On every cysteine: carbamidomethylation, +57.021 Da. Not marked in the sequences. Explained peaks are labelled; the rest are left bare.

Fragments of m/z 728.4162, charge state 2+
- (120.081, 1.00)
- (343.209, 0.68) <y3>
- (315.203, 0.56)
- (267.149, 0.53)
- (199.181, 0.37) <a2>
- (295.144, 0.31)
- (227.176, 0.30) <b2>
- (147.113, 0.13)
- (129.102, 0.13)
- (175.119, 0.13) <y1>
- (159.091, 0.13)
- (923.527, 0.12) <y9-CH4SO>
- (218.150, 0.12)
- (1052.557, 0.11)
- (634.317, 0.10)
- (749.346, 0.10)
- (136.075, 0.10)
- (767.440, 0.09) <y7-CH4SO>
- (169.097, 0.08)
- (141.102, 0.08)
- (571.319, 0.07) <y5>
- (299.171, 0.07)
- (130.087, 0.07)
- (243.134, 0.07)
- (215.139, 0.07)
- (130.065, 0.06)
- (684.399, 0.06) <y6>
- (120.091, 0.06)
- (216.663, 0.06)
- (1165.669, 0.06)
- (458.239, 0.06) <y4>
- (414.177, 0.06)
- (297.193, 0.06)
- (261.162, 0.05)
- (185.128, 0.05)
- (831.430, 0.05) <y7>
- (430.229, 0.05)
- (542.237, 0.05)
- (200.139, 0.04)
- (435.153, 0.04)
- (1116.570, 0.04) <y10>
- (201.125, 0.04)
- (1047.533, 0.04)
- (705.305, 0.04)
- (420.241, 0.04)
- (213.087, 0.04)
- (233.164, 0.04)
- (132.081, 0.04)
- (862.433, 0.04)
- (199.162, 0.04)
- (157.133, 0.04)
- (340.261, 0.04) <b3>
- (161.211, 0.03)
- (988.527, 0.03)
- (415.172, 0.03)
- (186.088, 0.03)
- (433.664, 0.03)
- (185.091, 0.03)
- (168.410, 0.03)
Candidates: {"LLLEGVM(+15.99)LLDPAR": "99%"}
Modified residues: oxidation on M7
From protein: Bifunctional protein GlmU (glmU, B4F0E9)
Position in protein: 247-259
Taxon: Proteus mirabilis
Precursor neutral mass: 1454.818 Da
Stretches of unproven order: E4-V6, P11-A12

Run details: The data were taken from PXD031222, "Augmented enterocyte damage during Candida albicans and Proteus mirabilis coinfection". The study's record names Candida albicans and Proteus mirabilis HI4320. The peptides come from proteins digested with trypsin. Instrument for these spectra: Q Exactive HF.